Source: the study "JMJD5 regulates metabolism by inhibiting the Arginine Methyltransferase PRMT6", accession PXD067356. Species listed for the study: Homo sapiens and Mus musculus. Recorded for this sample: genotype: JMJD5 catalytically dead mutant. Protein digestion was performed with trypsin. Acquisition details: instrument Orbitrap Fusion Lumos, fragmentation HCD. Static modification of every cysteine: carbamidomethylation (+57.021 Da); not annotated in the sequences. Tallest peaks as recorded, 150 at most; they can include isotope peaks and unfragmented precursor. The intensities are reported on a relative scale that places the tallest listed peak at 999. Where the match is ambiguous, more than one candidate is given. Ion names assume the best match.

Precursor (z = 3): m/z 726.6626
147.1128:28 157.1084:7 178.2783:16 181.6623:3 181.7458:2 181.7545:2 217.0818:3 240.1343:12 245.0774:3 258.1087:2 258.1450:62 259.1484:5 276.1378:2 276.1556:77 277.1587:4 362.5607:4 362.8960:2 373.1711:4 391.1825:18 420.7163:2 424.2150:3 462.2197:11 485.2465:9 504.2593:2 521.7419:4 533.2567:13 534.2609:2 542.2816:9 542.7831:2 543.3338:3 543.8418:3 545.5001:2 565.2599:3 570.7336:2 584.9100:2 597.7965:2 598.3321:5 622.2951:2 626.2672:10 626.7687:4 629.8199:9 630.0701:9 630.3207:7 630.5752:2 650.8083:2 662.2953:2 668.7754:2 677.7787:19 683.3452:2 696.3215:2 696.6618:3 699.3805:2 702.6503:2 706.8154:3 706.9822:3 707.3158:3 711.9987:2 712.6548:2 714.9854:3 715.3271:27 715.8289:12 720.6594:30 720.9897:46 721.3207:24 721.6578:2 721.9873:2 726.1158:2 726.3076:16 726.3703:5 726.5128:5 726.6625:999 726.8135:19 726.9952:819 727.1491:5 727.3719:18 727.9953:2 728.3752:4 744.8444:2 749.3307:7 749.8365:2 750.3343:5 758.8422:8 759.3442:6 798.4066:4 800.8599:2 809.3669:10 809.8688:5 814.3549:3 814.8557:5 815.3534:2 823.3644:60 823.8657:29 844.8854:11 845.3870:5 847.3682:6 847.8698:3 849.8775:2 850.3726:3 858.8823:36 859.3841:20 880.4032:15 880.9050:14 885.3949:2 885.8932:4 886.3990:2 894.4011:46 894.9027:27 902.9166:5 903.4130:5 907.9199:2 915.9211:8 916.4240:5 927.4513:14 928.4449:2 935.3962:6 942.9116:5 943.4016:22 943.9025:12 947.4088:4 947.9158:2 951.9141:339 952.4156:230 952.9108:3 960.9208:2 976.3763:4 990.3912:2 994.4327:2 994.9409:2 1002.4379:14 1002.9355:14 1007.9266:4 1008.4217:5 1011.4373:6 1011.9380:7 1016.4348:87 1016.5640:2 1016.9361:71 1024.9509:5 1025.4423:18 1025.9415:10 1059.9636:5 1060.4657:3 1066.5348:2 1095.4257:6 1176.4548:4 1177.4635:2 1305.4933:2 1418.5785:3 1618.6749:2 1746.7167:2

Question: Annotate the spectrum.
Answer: 147.1128 [y1], 276.1556 [y2], 391.1825 [y3], 462.2197 [y4], 533.2567 [y5], 662.2953 [y6], 749.3307 [y7], 935.3962 [y9], 1095.4257 [y10], 626.2672 [y11++], 847.3682 [y15++], 947.4088 [y17++], 1011.4373 [y18++], 485.2465 [b4], 598.3321 [b5], 798.4066 [b7], 927.4513 [b8], 542.2816 [b9++], 622.2951 [b10++], 650.8083 [b11++], 715.3271 [b12++], 758.8422 [b13++], 823.3644 [b14++], 858.8823 [b15++], 894.4011 [b16++], 951.9141 [b17++], 1016.4348 [b18++], 258.1450 [y2-H2O], 373.1711 [y3-H2O], 1002.4379 [y18-H2O++], 1066.5348 [b9-NH3], 706.8154 [b12-NH3++], 814.3549 [b14-H2O++], 814.8557 [b14-NH3++], 849.8775 [b15-H2O++], 850.3726 [b15-NH3++], 885.3949 [b16-H2O++], 885.8932 [b16-NH3++], 942.9116 [b17-H2O++], 943.4016 [b17-NH3++], 1007.9266 [b18-NH3++], 720.6594 [precursor-H2O+++], 720.9897 [precursor-NH3+++], 726.6625 [precursor+++], 217.0818 [int(ES)], 245.0774 [int(DE)], 258.1087 [int(AAD)], 259.1484 [y2-H2O M+1], 277.1587 [y2 M+1], 534.2609 [y5 M+1], 542.7831 [b9++ M+1], 626.7687 [y11++ M+1], 707.3158 [b12-NH3++ M+1], 715.8289 [b12++ M+1], 721.3207 [precursor-NH3+++ M+1], 721.6578 [precursor-NH3+++ M+2], 721.9873 [precursor-NH3+++ M+3], 726.9952 [precursor+++ M+1], 750.3343 [y7 M+1], 759.3442 [b13++ M+1], 815.3534 [b14-NH3++ M+1], 823.8657 [b14++ M+1], 847.8698 [y15++ M+1], 859.3841 [b15++ M+1], 886.3990 [b16-NH3++ M+1], 894.9027 [b16++ M+1], 943.9025 [b17-NH3++ M+1], 947.9158 [y17++ M+1], 952.4156 [b17++ M+1], 952.9108 [b17++ M+2], 1002.9355 [y18-H2O++ M+1], 1008.4217 [b18-NH3++ M+1], 1011.9380 [y18++ M+1], 1016.9361 [b18++ M+1]

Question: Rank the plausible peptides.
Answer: RQAEIEAERCGESEAADEK (confidence 0.99)